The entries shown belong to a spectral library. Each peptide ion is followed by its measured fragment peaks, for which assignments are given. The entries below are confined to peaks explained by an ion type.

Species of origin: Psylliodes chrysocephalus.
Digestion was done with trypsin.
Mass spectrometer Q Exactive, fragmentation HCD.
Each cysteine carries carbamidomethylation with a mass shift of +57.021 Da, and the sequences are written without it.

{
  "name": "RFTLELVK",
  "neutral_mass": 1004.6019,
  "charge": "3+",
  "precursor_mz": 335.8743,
  "mz_array": [72.081,74.061,84.045,84.082,86.097,102.055,112.087,120.081,129.102,130.086,147.113,246.181,276.182,304.177,359.265,377.230,387.214,405.224,470.298,488.308,490.313,518.308,647.347],
  "intensity_array": [218,50,50,76,1000,112,27,43,86,101,230,119,34,131,91,70,100,341,78,106,51,99,25],
  "assignment": ["immonium V","y1^2+","immonium E-18","immonium K-17","immonium L/I","immonium E","immonium R-17","immonium F","y1-18","y1-17","y1","y2","a2","b2","y3","a3","b3-18","b3","y4-18","y4","a4","b4","b5"]
}
Confidence: high

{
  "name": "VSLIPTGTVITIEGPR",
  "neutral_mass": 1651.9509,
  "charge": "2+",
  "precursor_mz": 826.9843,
  "mz_array": [171.113,187.108,187.144,197.128,199.108,201.123,215.139,282.181,300.192,329.192,357.175,385.281,413.278,611.843,620.849,672.368,677.395,785.453,884.527,1042.590,1143.637,1222.680,1240.691],
  "intensity_array": [28,51,126,34,35,53,83,666,285,83,27,141,47,47,210,55,28,85,40,80,61,34,1000],
  "assignment": ["int. PT-28","b2","int. IT-28","int. IT-18","int. PT","int. SL","int. IT","b3-18","b3","y3","int. PTGT","a4","b4","y12-18^2+","y12^2+","y6","y13^2+","y7","y8","y10","y11","y12-18","y12"]
}
Confidence: high

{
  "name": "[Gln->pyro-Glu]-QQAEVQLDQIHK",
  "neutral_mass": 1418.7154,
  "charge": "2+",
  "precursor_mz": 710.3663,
  "mz_array": [110.072,129.102,130.086,147.113,201.087,212.103,228.134,240.098,266.161,283.140,284.171,300.153,311.135,397.254,412.181,423.149,440.177,490.779,525.317,539.248,555.299,590.818,640.342,701.847,753.424,863.474,864.458,881.484,980.550,1109.599],
  "intensity_array": [149,235,100,287,709,93,92,542,164,108,412,148,1000,96,98,139,868,150,154,273,67,82,302,75,464,122,349,533,402,119],
  "assignment": ["immonium H","y1-18","y1-17","y1","int. AE","a2","int. VQ","b2","y2-18","a3","y2","int. AEV","b3","y3","a4","b4-17","b4","y8^2+","y4","b5","y9^2+","y10^2+","y5","parent-17^2+","y6","y7-18","y7-17","y7","y8","y9"]
}
Confidence: high

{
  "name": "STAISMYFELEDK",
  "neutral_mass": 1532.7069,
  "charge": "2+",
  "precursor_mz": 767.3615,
  "mz_array": [120.081,129.102,130.086,136.076,147.113,157.134,161.092,171.076,185.129,189.087,201.123,242.113,260.124,262.140,277.118,283.142,311.136,345.214,373.209,382.142,391.181,440.181,504.266,615.299,633.304,780.374,943.437,1074.475,1161.513,1274.593,1345.636],
  "intensity_array": [93,128,45,100,94,191,127,507,48,139,73,1000,457,120,38,47,41,126,48,56,105,47,167,36,89,189,278,195,686,159,116],
  "assignment": ["immonium F","y1-18","y1-17","immonium Y","y1","int. AI-28","a2","b2-18","int. AI","b2","int. IS","b3-18","b3","y2","int. FE","int. YF-28","int. YF","a4","b4","int. SMY","y3","int. YFE","y4","y5-18","y5","y6","y7","y8","y9","y10","y11"]
}
Confidence: high